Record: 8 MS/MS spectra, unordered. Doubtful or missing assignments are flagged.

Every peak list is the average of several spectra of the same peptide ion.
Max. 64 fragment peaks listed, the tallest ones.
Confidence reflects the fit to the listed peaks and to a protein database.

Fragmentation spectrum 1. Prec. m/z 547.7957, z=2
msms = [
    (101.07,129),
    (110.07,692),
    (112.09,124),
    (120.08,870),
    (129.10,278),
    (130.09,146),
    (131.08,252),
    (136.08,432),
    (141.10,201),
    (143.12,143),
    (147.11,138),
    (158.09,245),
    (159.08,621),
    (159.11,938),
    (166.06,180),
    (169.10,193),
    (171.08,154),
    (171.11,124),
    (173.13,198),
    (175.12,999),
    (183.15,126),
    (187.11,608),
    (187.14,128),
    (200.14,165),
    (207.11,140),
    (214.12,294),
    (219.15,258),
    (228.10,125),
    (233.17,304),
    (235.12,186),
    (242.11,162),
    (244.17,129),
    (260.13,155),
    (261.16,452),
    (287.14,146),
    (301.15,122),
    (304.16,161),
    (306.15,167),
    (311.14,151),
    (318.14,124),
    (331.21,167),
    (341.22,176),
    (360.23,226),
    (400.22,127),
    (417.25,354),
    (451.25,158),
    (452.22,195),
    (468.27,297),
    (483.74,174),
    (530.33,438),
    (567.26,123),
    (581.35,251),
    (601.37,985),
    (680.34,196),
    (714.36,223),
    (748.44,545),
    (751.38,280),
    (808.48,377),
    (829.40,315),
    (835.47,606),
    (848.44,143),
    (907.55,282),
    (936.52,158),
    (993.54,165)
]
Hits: {"TGTSFAIIER": "99%"}
Explained intensity: 40%
Organism: Escherichia coli
Annotation: y(1) (175.12) | y(2) (304.16) | y(3) (417.25) | y(4) (530.33) | y(5) (601.37) | y(6) (748.44) | y(7) (835.47) | y(8) (936.52) | y(9) (993.54) | b(2) (159.08) | b(3) (260.13) | y(1)-NH3 (158.09) | y(2)-NH3 (287.14) | y(3)-NH3 (400.22) | b(3)-H2O (242.11) | a(2) (131.08) | SFA internal (306.15) | R-NH3 immonium (112.09) | F immonium (120.08)

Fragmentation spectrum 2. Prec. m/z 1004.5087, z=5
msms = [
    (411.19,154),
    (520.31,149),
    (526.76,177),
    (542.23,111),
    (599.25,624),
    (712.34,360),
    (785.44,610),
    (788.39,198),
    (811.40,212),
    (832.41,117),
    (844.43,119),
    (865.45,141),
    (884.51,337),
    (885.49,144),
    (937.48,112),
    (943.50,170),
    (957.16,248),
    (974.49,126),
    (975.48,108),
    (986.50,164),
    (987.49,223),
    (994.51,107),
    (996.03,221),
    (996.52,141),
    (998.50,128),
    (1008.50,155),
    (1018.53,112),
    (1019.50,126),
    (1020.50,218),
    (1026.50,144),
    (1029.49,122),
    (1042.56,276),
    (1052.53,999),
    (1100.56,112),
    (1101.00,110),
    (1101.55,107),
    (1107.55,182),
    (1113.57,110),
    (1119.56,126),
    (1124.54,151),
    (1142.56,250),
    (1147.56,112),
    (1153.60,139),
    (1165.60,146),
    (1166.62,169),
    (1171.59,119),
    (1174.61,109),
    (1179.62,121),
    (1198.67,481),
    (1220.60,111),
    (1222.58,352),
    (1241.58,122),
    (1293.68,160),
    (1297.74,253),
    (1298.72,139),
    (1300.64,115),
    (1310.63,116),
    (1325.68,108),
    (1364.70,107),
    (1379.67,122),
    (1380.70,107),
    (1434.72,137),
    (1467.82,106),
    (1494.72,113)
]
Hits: {"TSSMGDVLHTLPALTDAQQAIPGIKFDWVVEEGFAQIPSWHAAVER": "60%", "another sequence or form": "40%"}
Annotation: y(9) (1052.53) | y(9)^2 (526.76) | y(10) (1165.60) | y(11) (1293.68) | y(12) (1364.70) | y(25)^2 (1434.72) | y(26)^3 (994.51) | b(10) (1029.49) | b(11) (1142.56) | b(13) (1310.63) | b(14)^2 (712.34) | b(20)^2 (1019.50) | b(22)^2 (1124.54) | y(8)-H2O (937.48) | y(10)-H2O (1147.56) | y(13)-NH3 (1494.72) | b(16)-H2O^2 (811.40) | b(19)-NH3^2 (975.48) | y(10) isotope (1166.62)

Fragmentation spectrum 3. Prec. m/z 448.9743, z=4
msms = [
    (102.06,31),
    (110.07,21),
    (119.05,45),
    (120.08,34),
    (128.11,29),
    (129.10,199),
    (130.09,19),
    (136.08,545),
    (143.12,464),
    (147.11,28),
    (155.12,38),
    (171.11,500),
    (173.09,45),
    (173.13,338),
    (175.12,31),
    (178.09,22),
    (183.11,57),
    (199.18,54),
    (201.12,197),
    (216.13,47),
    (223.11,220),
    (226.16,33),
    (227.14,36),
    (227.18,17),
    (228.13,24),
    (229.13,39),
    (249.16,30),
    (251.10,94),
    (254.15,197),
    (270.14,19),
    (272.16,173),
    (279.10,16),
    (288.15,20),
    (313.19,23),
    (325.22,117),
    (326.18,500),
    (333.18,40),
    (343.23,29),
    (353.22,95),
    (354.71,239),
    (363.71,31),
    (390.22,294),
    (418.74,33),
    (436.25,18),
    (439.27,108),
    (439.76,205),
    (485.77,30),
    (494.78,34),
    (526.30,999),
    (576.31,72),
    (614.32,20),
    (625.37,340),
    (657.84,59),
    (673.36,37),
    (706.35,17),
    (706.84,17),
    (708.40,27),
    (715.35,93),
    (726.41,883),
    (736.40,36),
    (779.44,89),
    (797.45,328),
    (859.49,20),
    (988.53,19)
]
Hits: {"SYIDYYEEGKRLEK": "90%"}
Explained intensity: 18%
Annotation: y(1) (147.11) | y(7) (859.49) | y(8) (988.53) | y(8)^2 (494.78) | y(9)^2 (576.31) | y(10)^2 (657.84) | y(11)^2 (715.35) | b(2) (251.10) | y(1)-H2O (129.10) | y(1)-NH3 (130.09) | y(8)-H2O^2 (485.77) | y(11)-H2O^2 (706.35) | y(11)-NH3^2 (706.84) | a(2) (223.11) | E immonium (102.06) | Y immonium (136.08)

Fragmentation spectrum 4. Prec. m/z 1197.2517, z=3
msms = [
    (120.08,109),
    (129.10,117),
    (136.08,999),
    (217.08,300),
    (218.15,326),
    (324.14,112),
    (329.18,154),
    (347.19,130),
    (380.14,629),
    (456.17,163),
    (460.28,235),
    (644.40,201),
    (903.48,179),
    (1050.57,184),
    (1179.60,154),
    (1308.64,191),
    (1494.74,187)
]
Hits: {"TDYVDLTLIHWPSPNDEVSVEEFMQALLEAK": "90%"}
Explained intensity: 100%
Organism: Escherichia coli
Annotation: y(2) (218.15) | y(3) (347.19) | y(4) (460.28) | y(6) (644.40) | y(8) (903.48) | y(9) (1050.57) | y(10) (1179.60) | y(11) (1308.64) | y(13) (1494.74) | b(2) (217.08) | b(3) (380.14) | y(1)-H2O (129.10) | y(3)-H2O (329.18) | HW internal (324.14) | PNDE internal (456.17) | F immonium (120.08) | Y immonium (136.08)

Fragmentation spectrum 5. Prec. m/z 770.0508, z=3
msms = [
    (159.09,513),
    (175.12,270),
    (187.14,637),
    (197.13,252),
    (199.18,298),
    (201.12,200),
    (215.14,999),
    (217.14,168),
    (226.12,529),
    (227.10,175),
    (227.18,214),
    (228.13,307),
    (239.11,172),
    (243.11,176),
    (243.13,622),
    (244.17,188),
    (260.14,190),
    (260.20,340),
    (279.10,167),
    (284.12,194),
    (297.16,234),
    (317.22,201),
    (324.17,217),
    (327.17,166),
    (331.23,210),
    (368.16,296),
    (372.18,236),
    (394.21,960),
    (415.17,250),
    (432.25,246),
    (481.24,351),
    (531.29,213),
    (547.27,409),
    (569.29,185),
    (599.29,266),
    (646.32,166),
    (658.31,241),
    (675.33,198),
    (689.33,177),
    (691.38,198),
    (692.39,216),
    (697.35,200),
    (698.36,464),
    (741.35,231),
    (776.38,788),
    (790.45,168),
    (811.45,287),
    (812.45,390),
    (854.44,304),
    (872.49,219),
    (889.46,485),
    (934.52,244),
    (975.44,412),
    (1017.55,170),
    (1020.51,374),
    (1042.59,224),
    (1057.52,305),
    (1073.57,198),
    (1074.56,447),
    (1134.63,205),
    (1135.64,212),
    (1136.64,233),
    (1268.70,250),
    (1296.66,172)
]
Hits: {"TLPQTLEQYDVMLTQDDAVK": "90%"}
Explained intensity: 32%
Organism: Escherichia coli
Annotation: y(3) (317.22) | y(4) (432.25) | y(5) (547.27) | y(6) (675.33) | y(7) (776.38) | y(8) (889.46) | y(9) (1020.51) | b(2) (215.14) | b(9) (1074.56) | y(6)-NH3 (658.31) | b(2)-H2O (197.13) | b(9)-NH3 (1057.52) | a(2) (187.14) | PQT internal (327.17) | PQTLE internal (569.29) | PQTLEQ internal (697.35)

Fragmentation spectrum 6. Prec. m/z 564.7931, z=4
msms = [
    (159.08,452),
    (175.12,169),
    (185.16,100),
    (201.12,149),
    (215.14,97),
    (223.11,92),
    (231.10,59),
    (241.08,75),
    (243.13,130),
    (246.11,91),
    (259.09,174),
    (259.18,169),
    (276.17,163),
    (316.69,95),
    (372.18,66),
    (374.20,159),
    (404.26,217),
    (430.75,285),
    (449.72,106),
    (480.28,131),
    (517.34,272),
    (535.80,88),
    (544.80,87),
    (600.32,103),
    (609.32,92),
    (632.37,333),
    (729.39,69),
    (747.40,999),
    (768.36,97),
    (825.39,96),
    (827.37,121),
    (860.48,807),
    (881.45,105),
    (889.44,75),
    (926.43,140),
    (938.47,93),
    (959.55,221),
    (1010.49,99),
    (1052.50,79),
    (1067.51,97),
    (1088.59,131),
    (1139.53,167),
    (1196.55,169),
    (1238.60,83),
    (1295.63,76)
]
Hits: {"TGSYFRDVLEEVIDDLKTR": "99%"}
Explained intensity: 78%
Organism: Escherichia coli
Annotation: y(1) (175.12) | y(2) (276.17) | y(3) (404.26) | y(4) (517.34) | y(4)^2 (259.18) | y(5) (632.37) | y(5)^2 (316.69) | y(6) (747.40) | y(6)^2 (374.20) | y(7) (860.48) | y(7)^2 (430.75) | y(8) (959.55) | y(8)^2 (480.28) | y(9) (1088.59) | y(9)^2 (544.80) | y(10)^2 (609.32) | b(2) (159.08) | b(3) (246.11) | b(7) (827.37) | b(8) (926.43) | y(6)-H2O (729.39) | y(9)-H2O^2 (535.80) | y(10)-H2O^2 (600.32) | LE-CO internal (215.14) | EE-CO internal (231.10) | EE-H2O internal (241.08) | LE internal (243.13) | EE internal (259.09) | LEE internal (372.18)

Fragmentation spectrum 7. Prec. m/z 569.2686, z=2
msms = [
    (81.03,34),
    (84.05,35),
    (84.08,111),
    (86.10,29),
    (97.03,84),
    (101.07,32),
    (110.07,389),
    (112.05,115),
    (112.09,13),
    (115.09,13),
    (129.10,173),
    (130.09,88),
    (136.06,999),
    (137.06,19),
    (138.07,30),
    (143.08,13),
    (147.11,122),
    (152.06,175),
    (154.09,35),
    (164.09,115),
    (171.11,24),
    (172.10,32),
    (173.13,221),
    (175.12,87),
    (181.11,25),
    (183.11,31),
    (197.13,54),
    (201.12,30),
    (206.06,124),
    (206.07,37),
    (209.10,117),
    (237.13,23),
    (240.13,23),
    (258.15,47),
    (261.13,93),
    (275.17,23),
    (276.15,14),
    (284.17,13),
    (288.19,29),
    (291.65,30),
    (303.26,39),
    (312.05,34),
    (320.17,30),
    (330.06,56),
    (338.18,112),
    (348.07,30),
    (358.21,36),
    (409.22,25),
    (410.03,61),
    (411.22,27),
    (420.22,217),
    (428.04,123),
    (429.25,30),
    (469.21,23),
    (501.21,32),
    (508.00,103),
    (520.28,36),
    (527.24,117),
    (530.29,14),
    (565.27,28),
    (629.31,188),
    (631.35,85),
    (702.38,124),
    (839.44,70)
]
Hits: {"TVHATTAT[Phospho]QK": "75%", "TVHATT[Phospho]ATQK": "15%", "TVHAT[Phospho]TATQK": "5%"}
Same sequence; the site is what is uncertain.
Organism: Escherichia coli
Annotation, taking the likeliest candidate: y(1) (147.11) | y(2) (275.17) | y(8)^2 (469.21) | b(2) (201.12) | b(3) (338.18) | b(4) (409.22) | y(1)-H2O (129.10) | y(1)-NH3 (130.09) | y(2)-NH3 (258.15) | y(3)-H3PO4 (358.21) | y(4)-H3PO4 (429.25) | y(5)-H3PO4 (530.29) | y(6)-H3PO4 (631.35) | y(7)-H3PO4 (702.38) | y(8)-H3PO4 (839.44) | y(8)-H3PO4^2 (420.22) | b(2)-H2O (183.11) | b(3)-H2O (320.17) | a(2) (173.13) | p-H3PO4^2 (520.28) | Q-NH3 immonium (84.05) | K-NH3 immonium (84.08) | Q immonium (101.07) | H immonium (110.07)

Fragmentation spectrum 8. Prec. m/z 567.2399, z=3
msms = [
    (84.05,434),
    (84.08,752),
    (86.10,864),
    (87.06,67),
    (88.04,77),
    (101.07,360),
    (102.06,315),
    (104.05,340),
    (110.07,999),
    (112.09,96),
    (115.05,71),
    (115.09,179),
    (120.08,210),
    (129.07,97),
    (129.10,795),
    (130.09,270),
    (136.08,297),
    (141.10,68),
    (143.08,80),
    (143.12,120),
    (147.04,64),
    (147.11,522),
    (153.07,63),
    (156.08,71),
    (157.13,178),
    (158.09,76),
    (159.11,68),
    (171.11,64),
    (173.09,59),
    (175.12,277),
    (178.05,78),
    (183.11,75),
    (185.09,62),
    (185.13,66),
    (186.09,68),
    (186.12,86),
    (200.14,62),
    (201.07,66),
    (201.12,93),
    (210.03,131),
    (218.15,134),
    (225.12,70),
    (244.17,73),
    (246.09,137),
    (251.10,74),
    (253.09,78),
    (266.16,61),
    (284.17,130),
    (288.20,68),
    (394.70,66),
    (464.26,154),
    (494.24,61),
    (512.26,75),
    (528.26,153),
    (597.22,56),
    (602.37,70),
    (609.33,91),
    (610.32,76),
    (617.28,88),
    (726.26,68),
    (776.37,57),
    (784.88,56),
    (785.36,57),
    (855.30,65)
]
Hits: {"TEHDNEEM[Oxidation]SVPMHK": "70%", "TEHDNEEMSVPM[Oxidation]HK": "20%"}
Same sequence; the site is what is uncertain.
Organism: Escherichia coli
Annotation, taking the likeliest candidate: y(1) (147.11) | y(2) (284.17) | y(4) (512.26) | b(5) (597.22) | b(6) (726.26) | b(7) (855.30) | y(1)-H2O (129.10) | y(1)-NH3 (130.09) | y(2)-H2O (266.16) | E-H2O immonium (84.05) | K-NH3 immonium (84.08) | N immonium (87.06) | D immonium (88.04) | E immonium (102.06) | M immonium (104.05) | H immonium (110.07)

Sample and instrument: The sample derives from Escherichia coli. Fragmentation method: HCD.